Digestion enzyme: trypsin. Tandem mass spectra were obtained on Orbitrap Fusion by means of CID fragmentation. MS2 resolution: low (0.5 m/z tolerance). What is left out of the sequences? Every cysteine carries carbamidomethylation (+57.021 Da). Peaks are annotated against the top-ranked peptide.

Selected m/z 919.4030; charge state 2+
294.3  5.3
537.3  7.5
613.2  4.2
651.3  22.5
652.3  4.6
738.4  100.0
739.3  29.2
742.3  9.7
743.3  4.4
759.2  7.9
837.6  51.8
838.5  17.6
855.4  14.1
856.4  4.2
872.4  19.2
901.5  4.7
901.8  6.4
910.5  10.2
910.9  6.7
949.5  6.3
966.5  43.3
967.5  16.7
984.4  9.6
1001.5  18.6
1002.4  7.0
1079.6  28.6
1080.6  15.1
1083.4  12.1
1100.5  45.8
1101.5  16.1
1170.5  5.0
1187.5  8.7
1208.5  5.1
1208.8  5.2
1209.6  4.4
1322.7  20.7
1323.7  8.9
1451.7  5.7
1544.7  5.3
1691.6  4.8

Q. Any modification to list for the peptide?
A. No, there is none to report.

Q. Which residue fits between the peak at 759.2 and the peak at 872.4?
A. The gap is 113.2, which matches leucine or isoleucine (L/I), residue mass 113.1.

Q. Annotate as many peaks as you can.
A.
738.4 y6
837.6 y7
1100.5 b10
966.5 y8
739.3 y6 iso1
1079.6 y9
651.3 y5
1322.7 y11
872.4 b8
1001.5 b9
838.5 y7 iso1
967.5 y8 iso1
1101.5 b10 iso1
1080.6 y9 iso1
855.4 b8-NH3
1083.4 b10-NH3
910.5 precursor-H2O^2
742.3 b7-NH3
984.4 b9-NH3
1323.7 y11 iso1
1187.5 b11
759.2 b7
537.3 y4
1002.4 b9 iso1
949.5 y8-NH3
1451.7 y12
1544.7 b14
294.3 y2
1208.8 y10
1170.5 b11-NH3
1691.6 b15
652.3 y5 iso1
743.3 b7-NH3 iso1
1209.6 y10 iso1
856.4 b8-NH3 iso1
613.2 b6-NH3

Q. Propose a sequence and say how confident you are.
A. AEDAENELEVSNDQFK
Probability: 99%

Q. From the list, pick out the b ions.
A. b7, b8, b9, b10, b11, b14 and b15.

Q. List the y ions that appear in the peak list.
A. y2, y4, y5, y6, y7, y8, y9, y10, y11 and y12.

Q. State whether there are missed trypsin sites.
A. No site was missed.

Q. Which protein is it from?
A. NAD-dependent epimerase/dehydratase domain-containing protein (AB1Y20_016626, A0AB34ID10), residues 377 to 392.